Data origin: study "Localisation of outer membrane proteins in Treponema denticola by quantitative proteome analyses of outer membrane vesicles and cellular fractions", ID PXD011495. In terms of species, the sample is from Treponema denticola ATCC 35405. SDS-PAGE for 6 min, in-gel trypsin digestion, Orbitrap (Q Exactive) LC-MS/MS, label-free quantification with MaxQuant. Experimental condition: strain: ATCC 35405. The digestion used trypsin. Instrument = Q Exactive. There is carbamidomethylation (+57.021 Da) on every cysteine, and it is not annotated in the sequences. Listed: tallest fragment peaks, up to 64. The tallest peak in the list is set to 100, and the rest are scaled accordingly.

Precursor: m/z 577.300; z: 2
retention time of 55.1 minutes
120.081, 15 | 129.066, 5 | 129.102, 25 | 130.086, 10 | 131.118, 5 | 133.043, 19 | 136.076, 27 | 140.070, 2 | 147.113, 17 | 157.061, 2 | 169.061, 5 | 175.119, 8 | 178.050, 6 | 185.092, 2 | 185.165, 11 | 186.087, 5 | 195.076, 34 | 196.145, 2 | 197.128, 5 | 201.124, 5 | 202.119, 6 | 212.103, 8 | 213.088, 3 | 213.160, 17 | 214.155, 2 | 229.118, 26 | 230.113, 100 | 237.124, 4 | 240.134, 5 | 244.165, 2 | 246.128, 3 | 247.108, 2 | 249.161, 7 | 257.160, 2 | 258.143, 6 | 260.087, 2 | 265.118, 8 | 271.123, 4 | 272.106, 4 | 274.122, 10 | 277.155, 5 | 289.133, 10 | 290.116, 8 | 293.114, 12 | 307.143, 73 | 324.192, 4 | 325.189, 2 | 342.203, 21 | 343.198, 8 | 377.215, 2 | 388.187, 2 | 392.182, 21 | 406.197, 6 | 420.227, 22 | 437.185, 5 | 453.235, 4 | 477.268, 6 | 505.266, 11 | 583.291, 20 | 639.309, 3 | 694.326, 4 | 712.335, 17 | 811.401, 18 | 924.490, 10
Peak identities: y1-H2O = 129.102; y1-NH3 = 130.086; imm. C(cam) = 133.043; imm. Y = 136.076; y1 = 147.113; internal IV-CO = 185.165; internal VE-CO = 201.124; a2 = 202.119; b2-H2O = 212.103; b2-NH3 = 213.088; internal IV = 213.160; internal VE = 229.118; b2 = 230.113; internal LC-CO = 246.128; internal YL-CO = 249.161; internal EY-CO = 265.118; internal LC = 274.122; internal YL = 277.155; y2-H2O = 289.133; y2-NH3 = 290.116; internal EY = 293.114; y2 = 307.143; internal IVE-H2O = 324.192; b3-H2O = 325.189; internal IVE = 342.203; b3 = 343.198; internal EYL-H2O = 388.187; internal VEY = 392.182; internal EYL = 406.197; y3 = 420.227; internal YLC = 437.185; internal IVEY = 505.266; y4 = 583.291; y5-H2O = 694.326; y5 = 712.335; y6 = 811.401; y7 = 924.490
Assignment: TQIVEYLCK 99%
Molecular formula: C51H84N12O16S; Calculated mass: 1152.5849 Da; Share of listed intensity explained: 80%; Backbone bonds with an ion: 7 of 8; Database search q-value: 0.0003; From protein: Transcription elongation factor GreA (greA, Q73J81); Species: Treponema denticola; Observed mass: 1152.585 Da; Stretches of unproven order: T1-Q2